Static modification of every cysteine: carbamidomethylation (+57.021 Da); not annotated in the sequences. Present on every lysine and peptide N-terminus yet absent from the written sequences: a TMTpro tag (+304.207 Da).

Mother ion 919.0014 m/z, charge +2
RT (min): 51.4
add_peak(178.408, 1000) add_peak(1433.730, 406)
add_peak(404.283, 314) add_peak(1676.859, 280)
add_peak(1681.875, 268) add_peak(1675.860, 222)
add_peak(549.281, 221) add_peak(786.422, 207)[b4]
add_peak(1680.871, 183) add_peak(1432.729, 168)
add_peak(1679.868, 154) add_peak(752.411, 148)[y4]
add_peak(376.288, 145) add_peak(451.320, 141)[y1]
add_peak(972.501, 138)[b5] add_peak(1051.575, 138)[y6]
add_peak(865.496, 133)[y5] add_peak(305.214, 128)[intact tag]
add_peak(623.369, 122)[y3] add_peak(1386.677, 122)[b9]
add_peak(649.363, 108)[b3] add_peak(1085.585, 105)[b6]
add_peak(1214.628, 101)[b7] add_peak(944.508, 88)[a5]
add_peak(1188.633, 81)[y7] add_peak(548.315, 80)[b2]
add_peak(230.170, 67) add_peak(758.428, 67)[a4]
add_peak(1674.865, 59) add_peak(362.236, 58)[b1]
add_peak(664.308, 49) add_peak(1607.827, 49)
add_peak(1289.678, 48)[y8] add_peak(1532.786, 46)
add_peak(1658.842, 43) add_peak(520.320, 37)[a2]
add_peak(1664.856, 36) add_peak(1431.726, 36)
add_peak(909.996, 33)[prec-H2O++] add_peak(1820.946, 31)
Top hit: GWTHWIEGDK [0.99]
Mods: only the fixed ones
Calculated monoisotopic mass: 1835.9816 Da
Mass error: +3.6 ppm
Intensity explained: 36%
Backbone bonds with an ion: 8 of 9
Protein match: Retinoid-binding protein 7 (RBP7, Q96R05)
Species: Homo sapiens
Residues whose order the peaks leave open: G8-D9

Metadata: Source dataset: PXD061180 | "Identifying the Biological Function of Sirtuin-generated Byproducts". The sample derives from Homo sapiens. Recorded for this sample: strain: HCT116; material: cell lysate; extract: soluble fraction after 48-58 °C heat gradient; multiplexed treatments: water control, O-acetyl-ADP-ribose, ADP-ribose, nicotinamide, NAD, AMP (1 mM each). Proteolysis was carried out with trypsin. The instrument in this experiment was Orbitrap Fusion Lumos; ions were fragmented by HCD.